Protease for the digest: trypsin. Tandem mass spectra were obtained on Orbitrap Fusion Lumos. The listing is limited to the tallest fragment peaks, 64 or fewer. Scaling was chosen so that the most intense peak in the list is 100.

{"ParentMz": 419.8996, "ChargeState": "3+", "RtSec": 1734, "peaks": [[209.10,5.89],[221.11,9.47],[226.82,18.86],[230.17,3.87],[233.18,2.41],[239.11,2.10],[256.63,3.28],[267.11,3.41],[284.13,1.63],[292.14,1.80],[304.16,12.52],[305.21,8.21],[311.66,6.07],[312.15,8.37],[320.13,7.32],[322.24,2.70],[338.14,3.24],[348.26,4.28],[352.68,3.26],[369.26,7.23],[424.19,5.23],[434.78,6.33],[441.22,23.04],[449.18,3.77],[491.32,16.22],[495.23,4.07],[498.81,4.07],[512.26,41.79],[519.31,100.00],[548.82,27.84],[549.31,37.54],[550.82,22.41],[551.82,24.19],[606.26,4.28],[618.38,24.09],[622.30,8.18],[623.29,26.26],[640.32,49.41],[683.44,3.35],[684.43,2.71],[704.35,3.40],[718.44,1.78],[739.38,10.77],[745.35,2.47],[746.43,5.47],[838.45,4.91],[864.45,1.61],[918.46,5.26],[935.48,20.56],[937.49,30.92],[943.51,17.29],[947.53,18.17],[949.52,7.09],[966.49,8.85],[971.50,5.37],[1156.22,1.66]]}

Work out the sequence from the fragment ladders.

The uncharged mass of the precursor at m/z 419.8996 (3+) is 1256.677 Da.

y ions in order from the C-terminus, measured from water plus a proton (19.018):
y2 304.16: +285.14 = a gap (could be E + R, or V + W, in either order)
y3 441.22: +137.06 = H
y4 512.26: +71.04 = A
y5 640.32: +128.06 = Q
y6 739.38: +99.06 = V
y7 838.45: +99.07 = V
Interval from the last y ion to the full peptide (MH+): 419.23 = D with the terminal +304.21

Here is the b series, read from the N-terminus and starting from a proton (1.007):
b2 519.31: +518.30 = a gap (could be D + V, after taking off the terminal +304.21, in either order)
b3 618.38: +99.07 = V
b4 746.43: +128.05 = Q

What the steps support is (+304.21)-DVVQAH[285.14 Da]; they leave the rest open.

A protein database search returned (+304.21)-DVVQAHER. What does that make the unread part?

285.14 Da is ER, whose residues add up to 285.144.
Peptide mass: 1256.680 Da (calculated).

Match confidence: confident
Peak annotations: 209.10 [internal AH] | 221.11 [y3++] | 239.11 [internal HE-CO] | 256.63 [y4++] | 267.11 [internal HE] | 304.16 [y2+] | 305.21 [cleaved tag] | 311.66 [y5-H2O++] | 312.15 [y5-NH3++] | 320.13 [internal AHE-H2O] | 338.14 [internal AHE] | 424.19 [y3-NH3+] | 441.22 [y3+] | 491.32 [a2+] | 495.23 [y4-NH3+] | 512.26 [y4+] | 519.31 [b2+] | 618.38 [b3+] | 622.30 [y5-H2O+] | 623.29 [y5-NH3+] | 640.32 [y5+] | 718.44 [a4+] | 739.38 [y6+] | 746.43 [b4+] | 838.45 [y7+]